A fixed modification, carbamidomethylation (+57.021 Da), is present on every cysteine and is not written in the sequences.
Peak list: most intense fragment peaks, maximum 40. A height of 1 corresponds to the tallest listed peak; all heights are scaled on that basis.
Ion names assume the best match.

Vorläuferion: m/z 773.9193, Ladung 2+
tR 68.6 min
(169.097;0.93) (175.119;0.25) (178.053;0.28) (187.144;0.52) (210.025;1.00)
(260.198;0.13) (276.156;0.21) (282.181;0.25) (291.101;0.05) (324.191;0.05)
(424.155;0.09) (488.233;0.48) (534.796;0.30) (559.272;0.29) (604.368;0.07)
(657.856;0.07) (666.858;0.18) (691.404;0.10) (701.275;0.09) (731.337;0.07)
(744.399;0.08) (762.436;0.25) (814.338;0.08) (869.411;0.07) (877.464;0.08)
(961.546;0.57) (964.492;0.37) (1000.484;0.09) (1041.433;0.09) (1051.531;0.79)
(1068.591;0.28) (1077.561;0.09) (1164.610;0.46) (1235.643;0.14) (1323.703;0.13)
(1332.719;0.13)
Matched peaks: 260.198 -> y2 +LK; 604.368 -> y6; 691.404 -> y7 +S; 762.436 -> y8 +A; 877.464 -> y9 +D; 964.492 -> y10 +S; 1051.531 -> y11 +S; 1164.610 -> y12 +L; 1235.643 -> y13 +A; 1332.719 -> y14 +P; 666.858 -> y14 2+; 657.856 -> y14-H2O 2+; 187.144 -> a2; 282.181 -> int. IPA
Proposed peptides: {"TIPALSSDASATATLK": "high, 99%"}
Mass error: -0.6 ppm
Intensity explained: 39%
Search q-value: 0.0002
Protein: Apolipoprotein B-100 (apoba, A0A1S3SQ44)
Position in protein: 1107-1122
Observed mass: 1545.824 Da
Termini: one end was not made by the enzyme

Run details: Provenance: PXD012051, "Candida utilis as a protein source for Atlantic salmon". This one is from Salmo salar. Plasma diluted to 40 µg protein, in-solution trypsin digestion, ZipTip C18 cleanup; nanoLC on 50 cm Acclaim PepMap C18 coupled to Q Exactive, DDA top-10 HCD, label-free MS1 quantification with MaxQuant. Digestion was done with trypsin. Instrument: Q Exactive.